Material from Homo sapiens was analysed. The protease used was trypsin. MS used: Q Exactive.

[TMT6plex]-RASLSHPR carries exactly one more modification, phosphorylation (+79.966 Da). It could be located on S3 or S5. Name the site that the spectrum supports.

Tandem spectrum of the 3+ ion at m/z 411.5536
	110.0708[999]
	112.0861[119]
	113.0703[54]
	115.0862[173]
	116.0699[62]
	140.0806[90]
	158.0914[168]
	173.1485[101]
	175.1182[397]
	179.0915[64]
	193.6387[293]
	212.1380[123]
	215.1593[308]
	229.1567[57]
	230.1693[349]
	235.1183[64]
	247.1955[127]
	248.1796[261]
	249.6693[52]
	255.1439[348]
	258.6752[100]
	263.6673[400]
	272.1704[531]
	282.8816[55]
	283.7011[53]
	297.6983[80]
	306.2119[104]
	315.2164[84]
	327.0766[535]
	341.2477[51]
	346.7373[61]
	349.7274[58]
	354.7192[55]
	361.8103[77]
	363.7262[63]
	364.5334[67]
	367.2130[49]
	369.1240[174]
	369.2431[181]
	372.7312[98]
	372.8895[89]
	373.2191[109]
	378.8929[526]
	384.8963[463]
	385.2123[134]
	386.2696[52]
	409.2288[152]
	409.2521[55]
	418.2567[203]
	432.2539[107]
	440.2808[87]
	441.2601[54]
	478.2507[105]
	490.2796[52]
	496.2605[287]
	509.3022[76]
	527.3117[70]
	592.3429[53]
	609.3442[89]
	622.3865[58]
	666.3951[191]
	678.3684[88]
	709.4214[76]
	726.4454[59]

On the basis of y4 at 496.2605 and y5 at 609.3442, the site that fits is S3, not S5. The residue carrying it is S3: [TMT6plex]-RAS[Phospho]LSHPR.

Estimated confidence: almost certain, 99%
Interpreted peaks: {"imm H": 110.0708, "imm R-NH3": 112.0861, "y1-NH3": 158.0914, "y1": 175.1182, "b1 2+": 193.6387, "b2 2+": 229.1567, "tag ion": 230.1693, "int(HP)": 235.1183, "y2-NH3": 255.1439, "b3-H3PO4 2+": 263.6673, "y2": 272.1704, "b5-H3PO4 2+": 363.7262, "prec-H3PO4 3+": 378.8929, "b1": 386.2696, "y3": 409.2288, "b6-H3PO4 2+": 432.2539, "b2-NH3": 440.2808, "y4-H2O": 478.2507, "y4": 496.2605, "y5": 609.3442, "y6-H3PO4": 678.3684, "b5-H3PO4": 726.4454}